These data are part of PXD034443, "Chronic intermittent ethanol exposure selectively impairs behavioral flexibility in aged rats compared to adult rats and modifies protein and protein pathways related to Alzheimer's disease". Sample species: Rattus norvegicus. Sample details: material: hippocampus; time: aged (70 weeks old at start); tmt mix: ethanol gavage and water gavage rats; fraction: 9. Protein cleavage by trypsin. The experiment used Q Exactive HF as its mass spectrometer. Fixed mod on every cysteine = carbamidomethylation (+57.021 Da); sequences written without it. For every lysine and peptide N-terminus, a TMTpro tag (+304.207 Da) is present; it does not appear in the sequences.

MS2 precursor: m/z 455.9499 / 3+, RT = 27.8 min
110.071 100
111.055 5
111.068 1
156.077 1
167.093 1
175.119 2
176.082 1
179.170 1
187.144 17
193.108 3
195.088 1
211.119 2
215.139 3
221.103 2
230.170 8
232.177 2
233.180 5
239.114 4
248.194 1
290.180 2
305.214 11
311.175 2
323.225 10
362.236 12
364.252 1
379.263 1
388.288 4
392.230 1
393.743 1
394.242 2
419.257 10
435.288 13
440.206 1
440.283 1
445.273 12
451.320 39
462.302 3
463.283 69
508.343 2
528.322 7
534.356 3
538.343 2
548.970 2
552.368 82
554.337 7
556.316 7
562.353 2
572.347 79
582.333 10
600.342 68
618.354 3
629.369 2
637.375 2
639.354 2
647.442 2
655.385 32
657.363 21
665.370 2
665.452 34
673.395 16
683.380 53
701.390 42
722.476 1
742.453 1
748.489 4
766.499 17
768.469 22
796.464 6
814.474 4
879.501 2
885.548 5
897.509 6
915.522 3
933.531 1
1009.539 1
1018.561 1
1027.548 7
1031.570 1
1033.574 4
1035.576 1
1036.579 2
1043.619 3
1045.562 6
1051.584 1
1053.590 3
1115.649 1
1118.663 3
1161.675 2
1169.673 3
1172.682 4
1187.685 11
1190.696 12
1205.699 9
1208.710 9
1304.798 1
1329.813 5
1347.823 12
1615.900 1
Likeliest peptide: GTHTLTK 0.99
Formula: C48[13C]14H106N12[15N]4O17; Intensity explained: 71%; Cleavages seen: 6 of 6; From protein: Cystatin-C (Cst3, P14841); Position in protein: 128-134; Order not fixed by the main ion series: none
Fragment matches:
mz,ion
451.320,y1+
552.368,y2+
665.452,y3+
766.499,y4+
362.236,b1+
463.283,b2+
600.342,b3+
701.390,b4+
814.474,b5+
915.522,b6+
534.356,y2-H2O+
647.442,y3-H2O+
748.489,y4-H2O+
885.548,y5-H2O+
445.273,b2-H2O+
582.333,b3-H2O+
683.380,b4-H2O+
796.464,b5-H2O+
897.509,b6-H2O+
435.288,a2+
572.347,a3+
673.395,a4+
187.144,int TL-CO
211.119,int TH-CO
215.139,int TL
221.103,int TH-H2O
239.114,int TH
110.071,Imm-H
305.214,cleaved tag